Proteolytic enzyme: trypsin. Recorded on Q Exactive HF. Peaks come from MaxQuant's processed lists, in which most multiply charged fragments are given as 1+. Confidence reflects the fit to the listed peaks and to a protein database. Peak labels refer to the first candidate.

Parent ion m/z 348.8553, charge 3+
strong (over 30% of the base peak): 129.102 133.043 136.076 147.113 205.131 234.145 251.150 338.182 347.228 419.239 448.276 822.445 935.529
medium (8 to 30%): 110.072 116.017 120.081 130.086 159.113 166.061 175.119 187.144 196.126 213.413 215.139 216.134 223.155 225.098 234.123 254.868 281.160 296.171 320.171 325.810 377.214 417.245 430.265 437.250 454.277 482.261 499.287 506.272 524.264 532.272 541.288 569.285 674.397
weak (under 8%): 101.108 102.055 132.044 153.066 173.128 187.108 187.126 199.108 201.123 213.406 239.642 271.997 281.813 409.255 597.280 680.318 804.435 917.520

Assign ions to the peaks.
* 101.108 = imm(K)
* 110.072 = imm(H)
* 129.102 = y1-H2O
* 130.086 = y1-NH3
* 133.043 = imm(C(cam))
* 147.113 = y1
* 216.134 = y2-H2O
* 223.155 = a2
* 234.145 = y2
* 251.150 = b2
* 320.171 = b3-H2O
* 338.182 = b3
* 347.228 = y3
* 409.255 = a4
* 419.239 = b4-H2O
* 430.265 = y4-H2O
* 437.250 = b4
* 448.276 = y4
* 569.285 = a5
* 597.280 = b5
* 680.318 = b6-H2O

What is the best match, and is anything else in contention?
LHSVC(+57.02)TLSK (0.99)

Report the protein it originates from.
Uridine 5'-monophosphate synthase (UMPS, P11172), residues 170 to 178.